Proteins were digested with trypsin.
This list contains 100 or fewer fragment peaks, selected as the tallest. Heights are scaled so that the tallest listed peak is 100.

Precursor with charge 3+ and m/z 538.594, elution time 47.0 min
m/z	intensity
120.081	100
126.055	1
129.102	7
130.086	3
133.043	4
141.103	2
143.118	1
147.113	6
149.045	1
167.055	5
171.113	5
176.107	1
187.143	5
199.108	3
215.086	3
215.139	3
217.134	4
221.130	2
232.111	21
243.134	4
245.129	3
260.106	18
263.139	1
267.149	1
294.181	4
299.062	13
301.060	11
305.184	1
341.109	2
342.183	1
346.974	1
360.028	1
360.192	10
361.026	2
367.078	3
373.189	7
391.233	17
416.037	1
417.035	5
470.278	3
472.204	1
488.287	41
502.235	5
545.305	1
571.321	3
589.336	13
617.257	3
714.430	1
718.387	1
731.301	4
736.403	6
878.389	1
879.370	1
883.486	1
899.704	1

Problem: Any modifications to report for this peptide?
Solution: Yes: carbamidomethylation on C1.

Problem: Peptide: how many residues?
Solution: A total of 13 residues.

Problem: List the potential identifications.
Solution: C[+57.0215]VIEDNFFTPPFK
Est. probability: 99%

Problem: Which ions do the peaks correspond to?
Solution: immonium F (120.081); y4 (488.287); a2 (232.111); b2 (260.106); y3 (391.233); y5 (589.336); y6-NH3(2+) (360.192); y1-H2O (129.102); b3 (373.189); y1 (147.113); y6 (736.403); int TP-CO (171.113); b4 (502.235); b6 (731.301); int IE (243.134); int PF-CO (217.134); a1 (133.043); y2 (294.181); y5-H2O (571.321); int TP (199.108); y1-NH3 (130.086); int PF (245.129); b5 (617.257); y4-H2O (470.278); int IE-CO (215.139); int IEDN (472.204); y7 (883.486); int PPF (342.183); y6-H2O (718.387)